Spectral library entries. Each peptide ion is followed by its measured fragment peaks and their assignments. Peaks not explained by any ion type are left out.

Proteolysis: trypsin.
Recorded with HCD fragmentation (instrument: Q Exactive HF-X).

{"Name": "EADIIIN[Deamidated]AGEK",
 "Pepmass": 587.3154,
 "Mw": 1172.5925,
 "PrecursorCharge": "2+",
 "mass": [129.104, 130.088, 147.115, 173.095, 258.148, 298.108, 316.119, 404.220, 411.194, 519.249, 632.334, 745.421, 973.532],
 "intensity": [62, 59, 50, 48, 38, 38, 39, 54, 36, 89, 100, 84, 37],
 "assignment": ["y1-H2O", "y1-NH3", "y1", "a2", "y2-H2O", "b3-H2O", "b3", "y4", "b4-H2O", "y5", "y6", "y7", "y9"]}
Match confidence: very strong, 99%